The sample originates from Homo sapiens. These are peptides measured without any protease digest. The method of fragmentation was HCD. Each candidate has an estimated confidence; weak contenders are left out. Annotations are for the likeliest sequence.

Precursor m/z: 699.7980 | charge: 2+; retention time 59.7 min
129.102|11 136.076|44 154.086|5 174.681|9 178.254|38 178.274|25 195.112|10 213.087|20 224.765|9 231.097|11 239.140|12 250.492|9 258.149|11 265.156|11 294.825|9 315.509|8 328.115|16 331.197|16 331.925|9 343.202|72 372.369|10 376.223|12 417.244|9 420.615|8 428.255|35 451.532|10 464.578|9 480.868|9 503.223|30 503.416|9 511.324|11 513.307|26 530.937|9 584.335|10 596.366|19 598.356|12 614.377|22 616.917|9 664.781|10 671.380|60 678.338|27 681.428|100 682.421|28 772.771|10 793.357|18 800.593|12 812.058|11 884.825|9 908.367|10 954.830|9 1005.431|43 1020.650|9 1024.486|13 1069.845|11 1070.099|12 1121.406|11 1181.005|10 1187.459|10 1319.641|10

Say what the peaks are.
[(331.197, "y3 +PSK"), (678.338, "y6 +PCF"), (793.357, "y7 +D"), (908.367, "y8 +D"), (1005.431, "y9 +P"), (503.223, "y9^2+"), (231.097, "b2 +ET"), (129.102, "y1-H2O"), (213.087, "b2-H2O"), (328.115, "int PDD"), (136.076, "imm Y")]

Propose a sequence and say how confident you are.
ETYPDDPCFPSK
P(correct): 99%

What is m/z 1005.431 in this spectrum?
Ion: y9. m/z: 1005.431. Corresponds to the last 9 residues (PDDPCFPSK), charge 1+.

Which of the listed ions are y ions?
y3, y6, y7, y8 and y9.

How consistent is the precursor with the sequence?
Theory gives m/z 699.7977; the error is then +0.4 ppm.